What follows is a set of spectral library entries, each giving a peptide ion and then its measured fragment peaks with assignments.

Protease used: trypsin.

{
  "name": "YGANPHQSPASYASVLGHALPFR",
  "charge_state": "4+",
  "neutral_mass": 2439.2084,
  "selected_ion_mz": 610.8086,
  "data": {"120.081": [0.13, "immonium F"], "127.087": 0.09, "129.102": 0.08, "130.065": 0.08, "136.076": [1.00, "immonium Y"], "141.102": [0.04, "PA-CO internal"], "147.044": 0.05, "147.113": 0.06, "159.077": [0.04, "AS internal"], "159.092": 0.12, "169.061": 0.06, "169.097": [0.04, "PA internal"], "171.113": [0.03, "LG internal"], "175.086": 0.07, "175.119": [0.15, "y1"], "185.165": 0.05, "186.088": [0.03, "AN internal"], "187.144": 0.04, "193.097": [0.06, "a2"], "197.128": 0.04, "218.150": 0.06, "221.092": [0.14, "b2"], "223.108": 0.05, "235.121": [0.08, "PH internal"], "241.155": 0.04, "244.090": 0.04, "256.130": [0.04, "SPA internal"], "266.125": [0.04, "HQ internal"], "272.172": 0.06, "283.104": 0.14, "289.187": 0.07, "355.070": 0.06, "363.177": [0.03, "PHQ internal"], "370.713": [0.08, "y6(2+)"], "385.256": 0.08, "395.119": 0.04, "399.224": [0.04, "y7(2+)"], "403.231": 0.10, "404.213": 0.07, "412.146": 0.07, "419.240": [0.13, "y3"], "447.266": 0.04, "455.769": [0.03, "y8(2+)"], "516.314": 0.08, "517.301": 0.06, "532.325": [0.08, "y4"], "584.340": [0.03, "y11(2+)"], "603.367": [0.13, "y5"], "663.385": 0.09, "664.371": 0.09, "697.404": 0.03, "716.376": 0.04, "740.424": [0.07, "y6"], "774.420": 0.04, "775.414": 0.03, "792.426": 0.07, "797.442": [0.23, "y7"], "879.440": 0.05, "910.526": [0.14, "y8"], "921.469": 0.04, "923.458": 0.04, "1008.476": 0.05, "1009.602": [0.03, "y9"], "1096.625": [0.07, "y10"]}
}
Reliability: firm, 99%

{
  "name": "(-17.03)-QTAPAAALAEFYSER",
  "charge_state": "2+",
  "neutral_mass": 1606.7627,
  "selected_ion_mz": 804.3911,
  "data": {"120.081": [0.19, "immonium F"], "127.086": 0.10, "129.102": 0.06, "130.065": 0.04, "133.060": 0.04, "136.076": [0.17, "immonium Y"], "141.102": [0.23, "AP-CO internal"], "147.113": 0.05, "157.133": [0.04, "AL-CO internal"], "158.092": [0.05, "y1-NH3"], "159.092": 0.07, "169.097": [0.35, "AP internal"], "175.087": 0.06, "175.119": [0.47, "y1"], "183.149": 0.10, "185.128": [0.05, "AL internal"], "185.165": 0.04, "186.124": 0.04, "187.144": 0.05, "199.108": 0.04, "201.087": [0.04, "AE internal"], "201.124": 0.06, "211.144": 0.04, "215.139": 0.04, "227.102": 0.05, "229.118": 0.04, "238.118": 0.05, "240.134": [0.48, "APA internal"], "245.092": 0.07, "251.068": 0.05, "256.093": 0.04, "256.165": [0.04, "AAL internal"], "276.192": 0.03, "279.134": 0.04, "283.143": 0.04, "283.176": 0.08, "287.136": [0.05, "y2-NH3"], "302.113": 0.04, "304.161": [0.09, "y2"], "311.171": [0.34, "APAA internal"], "348.156": [0.05, "AEF internal"], "353.182": [0.26, "a4"], "374.169": [0.06, "y3-NH3"], "381.177": [0.82, "b4"], "391.193": [0.16, "y3"], "396.262": 0.05, "424.214": 0.21, "452.214": [1.00, "b5"], "523.252": [0.70, "b6"], "537.232": [0.05, "y4-NH3"], "554.254": [0.16, "y4"], "594.289": [0.25, "b7"], "701.322": [0.44, "y5"], "707.369": [0.05, "b8"], "778.397": 0.03, "830.368": [0.32, "y6"], "901.403": [0.82, "y7"], "1014.486": [0.65, "y8"], "1067.520": [0.04, "y9-H2O"], "1085.526": [0.69, "y9"], "1156.563": [0.54, "y10"], "1168.663": 0.10, "1227.604": [0.16, "y11"], "1324.651": [0.06, "y12"]}
}
Reliability: firm, 99%

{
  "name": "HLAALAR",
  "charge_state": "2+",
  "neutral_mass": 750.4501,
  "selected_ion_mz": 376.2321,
  "data": {"120.081": 0.18, "127.087": 0.22, "128.071": 0.06, "129.102": 0.25, "136.076": 0.26, "138.066": 0.11, "141.066": 0.04, "157.108": [0.04, "y1-H2O"], "157.134": [0.06, "LA-CO internal"], "158.092": [0.20, "y1-NH3"], "159.076": 0.07, "166.061": 0.04, "169.061": 0.10, "173.128": 0.34, "175.119": [1.00, "y1"], "178.134": 0.21, "185.128": [0.10, "LA internal"], "191.118": 0.08, "201.123": 0.04, "206.127": 0.19, "223.155": [0.80, "a2"], "228.134": 0.04, "229.130": [0.15, "y2-NH3"], "243.655": 0.10, "251.150": [0.44, "b2"], "256.165": [0.24, "LAA internal"], "262.669": 0.13, "267.108": 0.04, "272.137": 0.05, "274.153": 0.05, "274.187": 0.11, "276.141": 0.04, "278.114": 0.15, "294.155": 0.04, "295.139": 0.16, "303.214": 0.06, "304.177": [0.09, "b3-H2O"], "305.159": 0.05, "319.171": 0.06, "322.187": [0.50, "b3"], "323.135": 0.12, "327.203": [0.06, "AALA internal"], "340.713": 0.05, "342.214": [0.08, "y3-NH3"], "345.190": 0.10, "390.209": 0.14, "393.224": [0.76, "b4"], "411.245": 0.25, "428.698": 0.13, "430.276": [0.12, "y4"], "475.262": 0.11, "486.303": 0.08, "501.314": [0.91, "y5"], "524.330": 0.29, "547.298": 0.09, "553.273": 0.24, "574.323": 0.04, "590.289": 0.11, "604.321": 0.06, "614.398": [0.62, "y6"], "623.400": 0.05, "680.418": 0.06, "715.352": 0.04, "719.331": 0.14}
}
Reliability: firm, 99%

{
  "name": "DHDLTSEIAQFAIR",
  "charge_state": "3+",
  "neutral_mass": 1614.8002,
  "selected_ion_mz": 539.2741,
  "data": {"120.081": [0.41, "immonium F"], "127.087": 0.11, "129.102": 0.08, "130.050": 0.07, "130.065": 0.08, "136.076": 0.22, "157.133": [0.12, "IA-CO internal"], "158.093": [0.08, "y1-NH3"], "171.076": [0.06, "TS-H2O internal"], "173.129": 0.07, "175.119": [0.84, "y1"], "183.076": 0.14, "183.150": 0.08, "185.128": [0.12, "IA internal"], "189.087": [0.08, "TS internal"], "199.071": [0.12, "SE-H2O internal"], "200.103": [0.23, "AQ internal"], "201.124": 0.06, "215.140": [0.08, "LT internal"], "217.082": [0.07, "SE internal"], "217.134": 0.13, "219.113": [0.09, "FA internal"], "231.113": 0.09, "245.129": 0.11, "246.132": 0.11, "251.068": 0.10, "253.093": [0.44, "b2"], "271.176": [0.18, "y2-NH3"], "273.102": 0.07, "276.134": [0.06, "QF internal"], "288.203": [0.16, "y2"], "299.062": 0.08, "301.061": 0.11, "308.683": 0.22, "342.214": [0.09, "y3-NH3"], "347.170": [0.13, "AQF internal"], "350.108": [0.10, "b3-H2O"], "359.240": [0.43, "y3"], "368.120": [0.61, "b3"], "453.210": [0.08, "a4"], "466.221": 0.08, "481.205": [0.36, "b4"], "506.309": [1.00, "y4"], "557.288": 0.09, "564.243": [0.28, "b5-H2O"], "582.251": [0.34, "b5"], "616.359": 0.10, "617.340": [0.29, "y5-NH3"], "633.260": 0.20, "634.367": [0.75, "y5"], "651.273": [0.21, "b6-H2O"], "669.279": [0.14, "b6"], "670.373": 0.06, "688.377": [0.12, "y6-NH3"], "705.404": [0.83, "y6"], "730.411": 0.13, "731.403": 0.12, "762.308": 0.08, "763.401": 0.06, "770.332": [0.08, "a7"], "780.315": [0.51, "b7-H2O"], "798.324": [0.56, "b7"], "818.488": [0.12, "y7"], "911.414": [0.14, "b8"]}
}
Reliability: firm, 99%

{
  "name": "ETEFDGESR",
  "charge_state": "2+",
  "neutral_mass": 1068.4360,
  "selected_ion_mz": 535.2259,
  "data": {"120.073": 0.06, "120.081": [0.86, "immonium F"], "127.086": 0.08, "129.102": 0.05, "130.050": 0.07, "136.076": 0.67, "140.071": 0.33, "158.081": 0.11, "158.093": [0.09, "y1-NH3"], "159.077": [0.05, "GE-CO internal"], "167.056": 0.08, "167.081": 0.10, "175.119": [0.32, "y1"], "185.092": 0.41, "187.071": [0.07, "GE internal"], "193.098": 0.45, "195.076": 0.29, "198.088": 0.05, "203.103": [0.29, "a2"], "213.087": [0.45, "b2-H2O"], "218.060": 0.06, "226.155": 0.05, "231.097": [0.11, "b2"], "231.117": 0.18, "245.125": [0.11, "y2-NH3"], "249.125": [0.05, "EF-CO internal"], "254.149": 0.08, "259.107": [0.11, "EF-H2O internal"], "262.151": [0.74, "y2"], "262.177": 0.06, "263.103": [0.06, "FD internal"], "274.103": [0.06, "GES internal"], "277.118": [0.05, "EF internal"], "281.051": 0.06, "296.126": 0.07, "299.062": 0.30, "324.118": 0.16, "342.129": [0.15, "b3-H2O"], "348.154": 0.09, "391.195": [0.08, "y3"], "408.230": 0.17, "422.232": 0.16, "422.726": 0.05, "426.271": 0.06, "430.204": [0.06, "y4-H2O"], "448.215": [1.00, "y4"], "471.261": 0.05, "485.271": 0.08, "499.267": 0.12, "545.227": [0.05, "y5-H2O"], "546.217": [0.05, "y5-NH3"], "563.242": [0.82, "y5"], "573.280": 0.05, "581.231": 0.11, "590.308": 0.14, "677.283": 0.05, "687.328": 0.05, "694.314": 0.05, "695.301": 0.09, "710.309": [0.66, "y6"], "725.264": 0.05, "821.343": [0.14, "y7-H2O"], "839.354": [0.36, "y7"], "875.382": 0.06}
}
Reliability: firm, 99%